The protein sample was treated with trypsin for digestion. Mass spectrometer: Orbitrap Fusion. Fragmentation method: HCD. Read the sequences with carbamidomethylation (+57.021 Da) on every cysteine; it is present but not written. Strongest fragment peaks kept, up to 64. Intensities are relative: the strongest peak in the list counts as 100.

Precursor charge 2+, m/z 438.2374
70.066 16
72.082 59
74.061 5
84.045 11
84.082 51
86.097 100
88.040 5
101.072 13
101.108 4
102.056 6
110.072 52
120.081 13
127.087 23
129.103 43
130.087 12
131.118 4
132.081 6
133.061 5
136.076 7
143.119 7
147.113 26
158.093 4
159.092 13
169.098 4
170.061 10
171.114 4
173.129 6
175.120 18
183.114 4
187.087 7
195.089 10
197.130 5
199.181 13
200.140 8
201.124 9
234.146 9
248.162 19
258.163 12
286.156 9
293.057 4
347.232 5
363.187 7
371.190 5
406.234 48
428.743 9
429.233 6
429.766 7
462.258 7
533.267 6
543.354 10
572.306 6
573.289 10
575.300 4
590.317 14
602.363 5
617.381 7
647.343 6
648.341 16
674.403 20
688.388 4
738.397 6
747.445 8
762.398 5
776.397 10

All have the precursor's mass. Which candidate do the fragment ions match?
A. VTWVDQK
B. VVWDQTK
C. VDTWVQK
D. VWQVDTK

(D)

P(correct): 99%
Fragment assignments:
Imm-V	72.082
Imm-T	74.061
Imm-Q-NH3	84.045
Imm-K-NH3	84.082
Imm-D	88.040
Imm-Q	101.072
Imm-K	101.108
y1-H2O	129.103
y1-NH3	130.087
y1	147.113
Imm-W	159.092
y2	248.162
a2	258.163
b2	286.156
y3	363.187
precursor-H2O++	429.233
y4	462.258
y5-H2O	572.306
y5-NH3	573.289
y5	590.317
y6	776.397